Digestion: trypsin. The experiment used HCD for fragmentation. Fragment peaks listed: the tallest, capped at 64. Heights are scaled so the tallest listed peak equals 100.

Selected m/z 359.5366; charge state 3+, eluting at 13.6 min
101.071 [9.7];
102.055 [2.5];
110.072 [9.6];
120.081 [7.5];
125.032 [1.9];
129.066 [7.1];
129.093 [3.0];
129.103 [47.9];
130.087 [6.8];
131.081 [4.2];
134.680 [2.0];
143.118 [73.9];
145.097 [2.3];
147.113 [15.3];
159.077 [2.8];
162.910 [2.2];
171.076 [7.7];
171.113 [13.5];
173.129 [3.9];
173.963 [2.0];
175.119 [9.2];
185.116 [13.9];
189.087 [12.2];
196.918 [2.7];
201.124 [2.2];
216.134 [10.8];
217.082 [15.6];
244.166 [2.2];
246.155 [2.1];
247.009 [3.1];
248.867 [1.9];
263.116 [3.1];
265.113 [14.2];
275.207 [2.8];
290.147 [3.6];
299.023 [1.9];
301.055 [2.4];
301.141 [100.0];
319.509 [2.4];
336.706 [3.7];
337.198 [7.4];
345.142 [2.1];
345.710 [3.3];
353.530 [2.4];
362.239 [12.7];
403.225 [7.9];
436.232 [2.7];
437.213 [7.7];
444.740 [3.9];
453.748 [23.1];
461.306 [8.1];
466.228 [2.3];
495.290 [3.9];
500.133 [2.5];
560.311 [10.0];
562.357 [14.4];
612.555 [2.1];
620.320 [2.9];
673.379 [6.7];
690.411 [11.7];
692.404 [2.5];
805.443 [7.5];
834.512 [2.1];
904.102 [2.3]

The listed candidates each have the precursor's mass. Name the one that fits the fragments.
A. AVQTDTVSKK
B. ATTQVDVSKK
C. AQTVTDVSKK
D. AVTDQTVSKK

D; AVTDQTVSKK.

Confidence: near certain, 99%
Identified fragments: immonium Q = 101.071, y1-H2O+ = 129.103, y1-NH3+ = 130.087, a2+ = 143.118, y1+ = 147.113, b2+ = 171.113, a3+ = 244.166, y2+ = 275.207, y6-H2O++ = 336.706, y6-NH3++ = 337.198, int(TDQ) = 345.142, y6++ = 345.710, parent-H2O+++ = 353.530, y3+ = 362.239, y7++ = 403.225, y8-H2O++ = 444.740, y8++ = 453.748, y4+ = 461.306, y5+ = 562.357, y6-NH3+ = 673.379, y6+ = 690.411, y7+ = 805.443